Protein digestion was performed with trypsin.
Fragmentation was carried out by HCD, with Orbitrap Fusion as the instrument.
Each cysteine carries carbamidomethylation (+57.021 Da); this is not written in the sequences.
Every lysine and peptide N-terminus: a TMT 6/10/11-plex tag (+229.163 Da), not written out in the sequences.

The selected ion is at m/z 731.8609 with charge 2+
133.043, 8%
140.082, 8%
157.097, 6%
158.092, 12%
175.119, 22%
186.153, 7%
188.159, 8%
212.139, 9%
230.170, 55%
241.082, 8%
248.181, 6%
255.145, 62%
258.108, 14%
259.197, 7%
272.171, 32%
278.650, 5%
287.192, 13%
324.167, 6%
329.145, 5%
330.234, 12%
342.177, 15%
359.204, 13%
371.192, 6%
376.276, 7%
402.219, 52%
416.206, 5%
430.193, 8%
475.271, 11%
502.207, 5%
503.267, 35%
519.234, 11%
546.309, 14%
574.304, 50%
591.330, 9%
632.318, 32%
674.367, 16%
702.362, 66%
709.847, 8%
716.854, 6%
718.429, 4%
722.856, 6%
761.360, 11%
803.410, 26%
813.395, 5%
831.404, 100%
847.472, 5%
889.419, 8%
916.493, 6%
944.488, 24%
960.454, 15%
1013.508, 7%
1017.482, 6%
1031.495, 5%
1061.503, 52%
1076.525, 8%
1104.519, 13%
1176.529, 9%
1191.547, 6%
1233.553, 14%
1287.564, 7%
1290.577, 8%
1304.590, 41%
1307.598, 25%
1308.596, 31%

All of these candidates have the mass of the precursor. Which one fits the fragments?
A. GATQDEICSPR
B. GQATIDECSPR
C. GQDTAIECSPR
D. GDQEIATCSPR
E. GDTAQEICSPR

E; GDTAQEICSPR. Count the b and y ions that match: 13 for A, 9 for B, 11 for C, 11 for D and 19 for E.

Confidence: 99%
What each peak is: 831.404: b6; 702.362: b5; 255.145: y2-NH3; 230.170: whole tag; 1061.503: y9; 402.219: b2; 574.304: b4; 503.267: b3; 632.318: y5; 272.171: y2; 803.410: a6; 944.488: b7; 175.119: y1; 674.367: a5; 342.177: y3-NH3; 960.454: y8; 258.108: int QE; 546.309: a4; 287.192: b1; 359.204: y3; 1104.519: b8; 158.092: y1-NH3; 519.234: y4; 475.271: a3; 761.360: y6; 1176.529: y10; 1076.525: a8; 430.193: int TAQE; 889.419: y7; 133.043: imm C(cam); 259.197: a1; 722.856: p-H2O^2; 371.192: int QEI; 1191.547: b9; 916.493: a7; 329.145: int AQE; 502.207: y4-NH3; 813.395: b6-H2O